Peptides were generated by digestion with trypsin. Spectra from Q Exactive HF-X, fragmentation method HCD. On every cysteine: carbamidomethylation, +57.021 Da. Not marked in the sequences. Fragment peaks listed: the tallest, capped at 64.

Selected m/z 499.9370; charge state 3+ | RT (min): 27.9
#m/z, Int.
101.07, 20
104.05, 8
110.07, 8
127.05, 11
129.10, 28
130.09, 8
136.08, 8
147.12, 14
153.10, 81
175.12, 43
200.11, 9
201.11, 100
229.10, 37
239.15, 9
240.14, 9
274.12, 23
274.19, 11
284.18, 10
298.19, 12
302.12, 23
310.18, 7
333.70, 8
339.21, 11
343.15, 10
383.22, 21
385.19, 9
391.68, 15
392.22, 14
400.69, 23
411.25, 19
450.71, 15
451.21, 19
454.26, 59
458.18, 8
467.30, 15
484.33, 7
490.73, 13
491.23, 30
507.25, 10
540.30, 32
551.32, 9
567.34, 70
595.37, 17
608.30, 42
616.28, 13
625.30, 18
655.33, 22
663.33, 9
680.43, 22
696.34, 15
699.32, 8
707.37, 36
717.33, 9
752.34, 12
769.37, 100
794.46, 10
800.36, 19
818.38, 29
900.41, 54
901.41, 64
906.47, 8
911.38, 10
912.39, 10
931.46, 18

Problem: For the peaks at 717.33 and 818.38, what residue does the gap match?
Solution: The distance between the peaks is 101.05, which fits the residue mass of threonine (T), 101.05.

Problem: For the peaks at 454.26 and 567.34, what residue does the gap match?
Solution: Spacing 113.08 -> leucine or isoleucine (L/I), residue mass 113.08.

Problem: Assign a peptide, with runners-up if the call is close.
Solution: ERSDQTTIIAAHR
Match confidence: firm
Not ruled out: -

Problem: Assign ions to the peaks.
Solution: imm. Q at 101.07, imm. H at 110.07, y1 at 175.12, y5 2+ at 284.18, y3 at 383.22, b7-H2O 2+ at 400.69, y4 at 454.26, y5 at 567.34, b5 at 616.28, y6 at 680.43, b6-H2O at 699.32, b6 at 717.33, b7-H2O at 800.36, b7 at 818.38, b8 at 931.46